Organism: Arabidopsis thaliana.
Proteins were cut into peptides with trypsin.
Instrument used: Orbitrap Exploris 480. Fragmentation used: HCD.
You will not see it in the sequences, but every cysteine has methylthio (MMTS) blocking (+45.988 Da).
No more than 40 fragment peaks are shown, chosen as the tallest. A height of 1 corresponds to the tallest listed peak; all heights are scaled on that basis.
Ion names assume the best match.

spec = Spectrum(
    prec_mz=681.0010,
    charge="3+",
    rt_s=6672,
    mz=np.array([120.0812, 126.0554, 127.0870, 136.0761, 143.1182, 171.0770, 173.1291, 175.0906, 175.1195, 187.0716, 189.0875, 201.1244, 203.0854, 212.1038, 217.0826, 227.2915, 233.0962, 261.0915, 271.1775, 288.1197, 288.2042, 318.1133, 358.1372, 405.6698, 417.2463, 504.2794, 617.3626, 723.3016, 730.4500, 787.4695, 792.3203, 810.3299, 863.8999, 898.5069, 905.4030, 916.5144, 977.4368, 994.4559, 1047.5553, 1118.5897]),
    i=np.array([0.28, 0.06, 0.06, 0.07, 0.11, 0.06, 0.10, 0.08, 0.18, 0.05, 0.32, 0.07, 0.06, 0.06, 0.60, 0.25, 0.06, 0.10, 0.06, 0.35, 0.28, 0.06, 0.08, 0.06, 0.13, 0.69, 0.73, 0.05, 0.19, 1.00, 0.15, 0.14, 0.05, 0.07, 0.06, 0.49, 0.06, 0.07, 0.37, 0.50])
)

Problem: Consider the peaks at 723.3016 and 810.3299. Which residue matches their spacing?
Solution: The step is 87.0283; serine (S) has residue mass 87.0320 and matches it.

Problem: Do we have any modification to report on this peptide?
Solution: Negative.

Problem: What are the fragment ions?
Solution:
* 175.1195 = y1 +R
* 288.2042 = y2 +L
* 417.2463 = y3 +E
* 504.2794 = y4 +S
* 617.3626 = y5 +L
* 730.4500 = y6 +I
* 787.4695 = y7 +G
* 916.5144 = y8 +E
* 1047.5553 = y9 +M
* 1118.5897 = y10 +A
* 217.0826 = b2 +SE
* 288.1197 = b3 +A
* 723.3016 = b7
* 810.3299 = b8 +S
* 994.4559 = b10 +IA
* 271.1775 = y2-NH3
* 898.5069 = y8-H2O
* 792.3203 = b8-H2O
* 905.4030 = b9-H2O
* 189.0875 = a2
* 173.1291 = SI-CO internal
* 175.0906 = AM-CO internal
* 187.0716 = EG internal
* 201.1244 = SI internal
* 203.0854 = AM internal
* 233.0962 = ME-CO internal
* 261.0915 = ME internal
* 318.1133 = MEG internal
* 120.0812 = imm(F)

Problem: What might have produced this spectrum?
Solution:
1. SEAFSSNSIAMEGILSELR (prob. 99%)

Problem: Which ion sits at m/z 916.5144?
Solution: It is y8 at m/z 916.5144: the last 8 residues (EGILSELR), charge 1+.

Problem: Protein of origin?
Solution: Methylcrotonoyl-CoA carboxylase beta chain, mitochondrial (MCCB, Q9LDD8), residues 58 to 76; number of other genes with the same peptide: 1.

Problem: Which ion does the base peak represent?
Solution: The peak at m/z 787.4695 belongs to y7, i.e. the last 7 residues (GILSELR), charge 1+.

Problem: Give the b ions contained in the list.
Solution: b2, b3, b7, b8 and b10.